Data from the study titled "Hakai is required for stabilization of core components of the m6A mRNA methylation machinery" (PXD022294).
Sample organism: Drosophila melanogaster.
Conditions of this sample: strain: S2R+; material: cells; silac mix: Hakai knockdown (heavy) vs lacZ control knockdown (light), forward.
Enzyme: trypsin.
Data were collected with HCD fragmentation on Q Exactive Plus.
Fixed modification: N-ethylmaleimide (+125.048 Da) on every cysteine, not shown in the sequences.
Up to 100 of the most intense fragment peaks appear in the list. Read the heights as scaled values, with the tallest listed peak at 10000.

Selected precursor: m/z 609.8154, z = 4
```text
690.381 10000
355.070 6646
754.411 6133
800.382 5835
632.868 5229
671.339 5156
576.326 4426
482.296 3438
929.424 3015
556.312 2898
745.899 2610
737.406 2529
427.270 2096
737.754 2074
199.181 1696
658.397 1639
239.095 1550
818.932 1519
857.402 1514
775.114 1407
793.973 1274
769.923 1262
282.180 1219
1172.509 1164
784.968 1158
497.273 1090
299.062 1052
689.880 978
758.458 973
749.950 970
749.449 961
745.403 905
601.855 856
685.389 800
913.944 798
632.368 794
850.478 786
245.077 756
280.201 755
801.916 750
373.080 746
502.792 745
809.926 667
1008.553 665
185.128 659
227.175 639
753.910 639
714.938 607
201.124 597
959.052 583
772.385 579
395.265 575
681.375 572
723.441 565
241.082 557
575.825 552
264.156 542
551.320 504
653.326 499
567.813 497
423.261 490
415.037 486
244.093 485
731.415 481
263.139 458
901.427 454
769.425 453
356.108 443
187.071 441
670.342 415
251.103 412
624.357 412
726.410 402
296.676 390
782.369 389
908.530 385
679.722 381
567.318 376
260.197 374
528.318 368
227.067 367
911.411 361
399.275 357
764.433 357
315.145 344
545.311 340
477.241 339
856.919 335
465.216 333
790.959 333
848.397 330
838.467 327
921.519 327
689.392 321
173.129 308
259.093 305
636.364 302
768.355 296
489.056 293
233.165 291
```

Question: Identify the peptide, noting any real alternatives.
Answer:
1) R[Label:13C(6)15N(4)]LFEDEEQDLFR[Label:13C(6)15N(4)]DLQSLPR[Label:13C(6)15N(4)] - very strong

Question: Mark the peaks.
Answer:
173.129,int SL-CO
185.128,y1
201.124,int SL
227.067,int ED-H2O
241.082,int EE-H2O
244.093,int QD
245.077,int ED
259.093,int EE
280.201,b2
282.180,y2
296.676,y5-H2O++
395.265,y3
399.275,a3
427.270,b3
465.216,b7++
482.296,y4
502.792,y8++
528.318,a4
556.312,b4
567.318,y9-H2O++
567.813,y9-NH3++
576.326,y9++
624.357,y10-NH3++
632.868,y10++
653.326,b5-H2O
671.339,b5
681.375,y11-H2O++
690.381,y11++
723.441,y6
745.403,y12-H2O++
745.899,y12-NH3++
754.411,y12++
772.385,a6
782.369,b6-H2O
800.382,b6
809.926,y13-H2O++
818.932,y13++
838.467,y7
848.397,b13-H2O++
857.402,b13++
901.427,a7
911.411,b7-H2O
913.944,b14++
929.424,b7
1172.509,b9

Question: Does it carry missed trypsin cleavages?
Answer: It has none.

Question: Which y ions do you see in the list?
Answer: y1, y2, y3, y4, y6, y7, y8, y9, y10, y11, y12 and y13.

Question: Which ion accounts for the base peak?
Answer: For m/z 690.381, the assignment is y11++: the last 11 residues (DLFRDLQSLPR), charge 2+.